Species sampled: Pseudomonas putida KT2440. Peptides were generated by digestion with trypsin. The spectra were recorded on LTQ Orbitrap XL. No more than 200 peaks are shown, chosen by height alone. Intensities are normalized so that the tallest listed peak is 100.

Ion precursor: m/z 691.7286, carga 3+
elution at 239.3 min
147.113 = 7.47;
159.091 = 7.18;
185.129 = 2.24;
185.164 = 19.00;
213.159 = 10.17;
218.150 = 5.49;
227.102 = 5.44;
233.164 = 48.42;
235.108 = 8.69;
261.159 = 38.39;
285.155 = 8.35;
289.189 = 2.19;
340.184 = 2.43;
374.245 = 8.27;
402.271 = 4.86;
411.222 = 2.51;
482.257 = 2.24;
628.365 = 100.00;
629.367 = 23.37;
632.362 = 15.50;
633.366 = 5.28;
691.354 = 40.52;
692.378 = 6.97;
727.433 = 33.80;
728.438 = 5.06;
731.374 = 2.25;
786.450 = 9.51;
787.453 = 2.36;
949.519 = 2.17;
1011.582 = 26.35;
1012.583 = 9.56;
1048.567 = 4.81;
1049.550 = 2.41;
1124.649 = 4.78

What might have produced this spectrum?
FIIVAGNAYLGNLVPELAAK
Probability correct: 0.99

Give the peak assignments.
147.113 y1+, 185.129 int(LA), 185.164 int(IV-CO), 213.159 int(IV), 218.150 y2+, 227.102 int(PE), 233.164 a2+, 235.108 int(AY), 261.159 b2+, 285.155 int(LGN), 289.189 y3+, 340.184 int(PEL), 374.245 b3+, 402.271 y4+, 411.222 int(PELA), 482.257 int(PELAA), 628.365 y6+, 629.367 y6+ iso1, 727.433 y7+, 728.438 y7+ iso1, 786.450 b8+, 787.453 b8+ iso1, 949.519 b9+, 1011.582 y10+, 1012.583 y10+ iso1

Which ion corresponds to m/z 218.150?
m/z 218.150 represents y2+, namely the last 2 residues (AK), charge 1+.

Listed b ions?
b2, b3, b8 and b9.

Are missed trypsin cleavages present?
No, none.